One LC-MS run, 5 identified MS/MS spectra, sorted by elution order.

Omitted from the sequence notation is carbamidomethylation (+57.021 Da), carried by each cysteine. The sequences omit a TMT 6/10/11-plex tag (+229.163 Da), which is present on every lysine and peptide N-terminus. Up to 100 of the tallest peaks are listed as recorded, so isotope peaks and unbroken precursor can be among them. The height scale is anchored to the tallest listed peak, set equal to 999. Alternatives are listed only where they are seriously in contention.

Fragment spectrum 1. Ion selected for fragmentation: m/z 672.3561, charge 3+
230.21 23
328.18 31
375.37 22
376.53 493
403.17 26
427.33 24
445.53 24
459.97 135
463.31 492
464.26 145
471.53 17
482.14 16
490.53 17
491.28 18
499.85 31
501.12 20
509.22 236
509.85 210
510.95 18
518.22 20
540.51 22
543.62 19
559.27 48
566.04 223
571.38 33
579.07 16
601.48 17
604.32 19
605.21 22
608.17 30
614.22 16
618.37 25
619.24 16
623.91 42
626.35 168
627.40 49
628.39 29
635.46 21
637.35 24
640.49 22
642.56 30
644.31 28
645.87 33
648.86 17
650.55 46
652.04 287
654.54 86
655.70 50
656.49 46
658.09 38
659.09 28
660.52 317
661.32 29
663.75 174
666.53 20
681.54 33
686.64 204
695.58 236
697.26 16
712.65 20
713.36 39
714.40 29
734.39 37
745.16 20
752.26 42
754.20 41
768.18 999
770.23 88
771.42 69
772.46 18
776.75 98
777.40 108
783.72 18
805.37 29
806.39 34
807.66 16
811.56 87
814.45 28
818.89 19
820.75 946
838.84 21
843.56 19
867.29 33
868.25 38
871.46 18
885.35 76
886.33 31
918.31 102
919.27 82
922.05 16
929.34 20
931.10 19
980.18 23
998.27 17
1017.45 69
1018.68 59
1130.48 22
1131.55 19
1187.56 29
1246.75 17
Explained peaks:
| m/z | ion |
|---|---|
| 376.53 | y1 |
| 463.31 | y2 |
| 626.35 | y3 |
| 713.36 | y4 |
| 770.23 | y5 |
| 885.35 | y6 |
| 499.85 | y7++ |
| 734.39 | b4 |
| 805.37 | b5 |
| 918.31 | b6 |
| 459.97 | b6++ |
| 1017.45 | b7 |
| 509.22 | b7++ |
| 1130.48 | b8 |
| 566.04 | b8++ |
| 652.04 | b10++ |
| 695.58 | b11++ |
| 776.75 | b12++ |
| 820.75 | b13++ |
| 768.18 | b12-H2O++ |
| 811.56 | b13-H2O++ |
| 464.26 | y2 iso1 |
| 627.40 | y3 iso1 |
| 886.33 | y6 iso1 |
| 1131.55 | b8 iso1 |
Ranked matches:
1. DCTQAIVLDGSYSK 99%

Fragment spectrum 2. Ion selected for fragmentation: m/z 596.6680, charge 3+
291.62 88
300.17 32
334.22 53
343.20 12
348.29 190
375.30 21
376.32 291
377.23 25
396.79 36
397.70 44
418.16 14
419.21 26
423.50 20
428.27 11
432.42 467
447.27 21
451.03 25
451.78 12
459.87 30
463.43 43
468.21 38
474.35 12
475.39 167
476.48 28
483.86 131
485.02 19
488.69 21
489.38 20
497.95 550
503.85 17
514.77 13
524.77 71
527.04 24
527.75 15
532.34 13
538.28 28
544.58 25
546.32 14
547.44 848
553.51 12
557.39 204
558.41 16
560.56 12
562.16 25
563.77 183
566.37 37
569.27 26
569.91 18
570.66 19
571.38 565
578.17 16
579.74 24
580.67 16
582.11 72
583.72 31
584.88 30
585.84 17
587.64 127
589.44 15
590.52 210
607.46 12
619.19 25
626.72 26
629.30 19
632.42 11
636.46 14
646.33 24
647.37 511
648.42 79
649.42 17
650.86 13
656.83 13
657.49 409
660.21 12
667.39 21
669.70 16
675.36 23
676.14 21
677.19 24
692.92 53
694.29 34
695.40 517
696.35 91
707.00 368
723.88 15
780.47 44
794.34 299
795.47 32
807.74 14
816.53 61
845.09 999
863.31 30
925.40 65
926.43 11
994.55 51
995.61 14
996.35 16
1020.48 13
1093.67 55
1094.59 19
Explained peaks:
| m/z | ion |
|---|---|
| 376.32 | y1 |
| 475.39 | y2 |
| 590.52 | y3 |
| 647.37 | y4 |
| 794.34 | y5 |
| 925.40 | y6 |
| 463.43 | y6++ |
| 1093.67 | y8 |
| 547.44 | y8++ |
| 468.21 | b2 |
| 291.62 | b3++ |
| 695.40 | b4 |
| 348.29 | b4++ |
| 432.42 | b6++ |
| 994.55 | b7 |
| 497.95 | b7++ |
| 571.38 | b8++ |
| 657.49 | b10++ |
| 707.00 | b11++ |
| 377.23 | y1 iso1 |
| 476.48 | y2 iso1 |
| 648.42 | y4 iso1 |
| 696.35 | b4 iso1 |
| 795.47 | y5 iso1 |
| 926.43 | y6 iso1 |
| 995.61 | b7 iso1 |
| 1094.59 | y8 iso1 |
Ranked matches:
1. THNLPAMFGDVK 99%

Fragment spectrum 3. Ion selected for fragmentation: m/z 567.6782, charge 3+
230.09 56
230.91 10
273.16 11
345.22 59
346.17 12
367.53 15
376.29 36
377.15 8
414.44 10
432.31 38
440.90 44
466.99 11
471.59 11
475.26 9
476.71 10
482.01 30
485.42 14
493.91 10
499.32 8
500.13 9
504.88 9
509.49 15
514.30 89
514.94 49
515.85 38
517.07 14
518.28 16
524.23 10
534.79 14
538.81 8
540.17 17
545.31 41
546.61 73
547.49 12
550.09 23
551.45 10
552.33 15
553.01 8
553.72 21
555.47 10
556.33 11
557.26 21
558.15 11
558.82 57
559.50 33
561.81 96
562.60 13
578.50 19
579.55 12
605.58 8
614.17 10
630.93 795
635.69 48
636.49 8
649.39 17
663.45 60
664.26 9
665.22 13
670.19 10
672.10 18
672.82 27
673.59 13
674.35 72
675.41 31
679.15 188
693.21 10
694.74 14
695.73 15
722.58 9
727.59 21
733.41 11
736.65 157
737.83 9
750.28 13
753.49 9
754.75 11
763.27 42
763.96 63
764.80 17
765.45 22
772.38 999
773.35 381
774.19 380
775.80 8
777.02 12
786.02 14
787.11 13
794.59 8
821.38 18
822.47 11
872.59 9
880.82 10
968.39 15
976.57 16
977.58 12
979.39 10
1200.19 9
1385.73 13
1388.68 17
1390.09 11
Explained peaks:
| m/z | ion |
|---|---|
| 376.29 | y1 |
| 440.90 | y3++ |
| 514.30 | y4++ |
| 635.69 | y6++ |
| 679.15 | y7++ |
| 345.22 | b1 |
| 432.31 | b2 |
| 545.31 | b3 |
| 674.35 | b4 |
| 663.45 | b7++ |
| 561.81 | prec-H2O+++ |
| 377.15 | y1 iso1 |
| 675.41 | b4 iso1 |
Ranked matches:
1. DSIEFFKK 90%

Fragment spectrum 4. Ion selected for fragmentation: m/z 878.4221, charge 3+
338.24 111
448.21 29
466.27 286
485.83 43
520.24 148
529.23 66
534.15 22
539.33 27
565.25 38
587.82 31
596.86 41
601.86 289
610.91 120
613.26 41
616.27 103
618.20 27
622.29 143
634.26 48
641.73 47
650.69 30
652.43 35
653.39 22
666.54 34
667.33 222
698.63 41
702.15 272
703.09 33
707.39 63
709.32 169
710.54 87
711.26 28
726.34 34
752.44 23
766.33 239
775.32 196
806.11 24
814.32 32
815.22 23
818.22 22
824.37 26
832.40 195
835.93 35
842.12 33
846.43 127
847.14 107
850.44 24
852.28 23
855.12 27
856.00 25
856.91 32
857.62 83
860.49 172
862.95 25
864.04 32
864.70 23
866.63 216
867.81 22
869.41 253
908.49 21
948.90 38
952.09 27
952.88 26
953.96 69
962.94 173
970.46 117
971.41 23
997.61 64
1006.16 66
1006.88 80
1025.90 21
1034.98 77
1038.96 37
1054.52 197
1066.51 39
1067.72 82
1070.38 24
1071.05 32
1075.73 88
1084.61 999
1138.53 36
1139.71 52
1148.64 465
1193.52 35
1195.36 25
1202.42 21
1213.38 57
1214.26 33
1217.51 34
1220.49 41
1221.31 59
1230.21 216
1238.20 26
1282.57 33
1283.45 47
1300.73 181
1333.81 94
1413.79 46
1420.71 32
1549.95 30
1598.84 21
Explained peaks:
| m/z | ion |
|---|---|
| 338.24 | y2 |
| 466.27 | y3 |
| 565.25 | y4 |
| 622.29 | y5 |
| 709.32 | y6 |
| 869.41 | y7 |
| 1300.73 | y11 |
| 1413.79 | y12 |
| 707.39 | y12++ |
| 613.26 | b3 |
| 726.34 | b4 |
| 1220.49 | b8 |
| 610.91 | b8++ |
| 1333.81 | b9 |
| 667.33 | b9++ |
| 1420.71 | b10 |
| 1549.95 | b11 |
| 775.32 | b11++ |
| 962.94 | b14++ |
| 1006.88 | b15++ |
| 1034.98 | b16++ |
| 1148.64 | b18++ |
| 1230.21 | b19++ |
| 448.21 | y3-H2O |
| 1066.51 | y9-H2O |
| 702.15 | b10-H2O++ |
| 1075.73 | b17-H2O++ |
| 832.40 | y14++ or b12++ |
| 970.46 | y8 or b6 |
| 1084.61 | y9 or b17++ |
Ranked matches:
1. HFVIEDSYLSENTCSGVQYR 99%

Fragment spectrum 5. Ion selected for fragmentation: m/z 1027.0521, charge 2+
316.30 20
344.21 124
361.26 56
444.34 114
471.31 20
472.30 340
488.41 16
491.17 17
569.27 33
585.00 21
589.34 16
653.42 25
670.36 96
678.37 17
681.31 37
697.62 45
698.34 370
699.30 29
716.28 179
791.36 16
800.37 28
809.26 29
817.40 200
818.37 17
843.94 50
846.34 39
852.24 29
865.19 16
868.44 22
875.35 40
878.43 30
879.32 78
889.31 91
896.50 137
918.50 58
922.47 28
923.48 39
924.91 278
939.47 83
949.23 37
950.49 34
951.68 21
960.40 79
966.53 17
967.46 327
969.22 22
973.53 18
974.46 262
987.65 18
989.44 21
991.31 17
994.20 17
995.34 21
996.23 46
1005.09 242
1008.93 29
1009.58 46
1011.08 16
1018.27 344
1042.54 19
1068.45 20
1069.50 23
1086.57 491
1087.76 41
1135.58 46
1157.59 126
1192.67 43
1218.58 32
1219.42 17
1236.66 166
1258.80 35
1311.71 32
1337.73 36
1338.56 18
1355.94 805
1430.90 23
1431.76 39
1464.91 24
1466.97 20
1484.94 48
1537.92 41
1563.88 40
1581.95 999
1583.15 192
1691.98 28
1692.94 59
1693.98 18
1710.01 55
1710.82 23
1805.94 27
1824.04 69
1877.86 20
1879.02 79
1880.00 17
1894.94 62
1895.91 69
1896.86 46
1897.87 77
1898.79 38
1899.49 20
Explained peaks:
| m/z | ion |
|---|---|
| 488.41 | y4 |
| 589.34 | y5 |
| 817.40 | y7 |
| 918.50 | y8 |
| 1086.57 | y10 |
| 1157.59 | y11 |
| 1258.80 | y12 |
| 1355.94 | y13 |
| 1581.95 | y15 |
| 1710.01 | y16 |
| 344.21 | b1 |
| 472.30 | b2 |
| 569.27 | b3 |
| 698.34 | b4 |
| 896.50 | b6 |
| 967.46 | b7 |
| 1135.58 | b9 |
| 1236.66 | b10 |
| 1879.02 | b16 |
| 471.31 | y4-NH3 |
| 800.37 | y7-NH3 |
| 1069.50 | y10-NH3 |
| 1337.73 | y13-H2O |
| 1563.88 | y15-H2O |
| 1691.98 | y16-H2O |
| 1692.94 | y16-NH3 |
| 681.31 | b4-NH3 |
| 878.43 | b6-H2O |
| 950.49 | b7-NH3 |
| 1218.58 | b10-H2O |
| 444.34 | a2 |
| 670.36 | a4 |
| 868.44 | a6 |
| 939.47 | a7 |
| 1018.27 | prec-H2O++ |
| 699.30 | b4 iso1 |
| 818.37 | y7 iso1 |
| 951.68 | b7-NH3 iso1 |
| 1087.76 | y10 iso1 |
| 1219.42 | b10-H2O iso1 |
| 1338.56 | y13-H2O iso1 |
| 1693.98 | y16-NH3 iso1 |
| 1710.82 | y16 iso1 |
| 1880.00 | b16 iso1 |
Ranked matches:
1. NQPEPTAPATPMTSLLR 99%

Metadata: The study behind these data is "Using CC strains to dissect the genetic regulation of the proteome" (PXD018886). Sample from Mus musculus. Sample conditions: material: liver; strain: Collaborative Cross inbred strains (mixed); mixed: 10 Collaborative Cross mice of both sexes plus pooled reference channel. enzyme=trypsin. Fragmentation by CID; spectra measured on Orbitrap Fusion Lumos. Fragment tolerance: 0.5 m/z.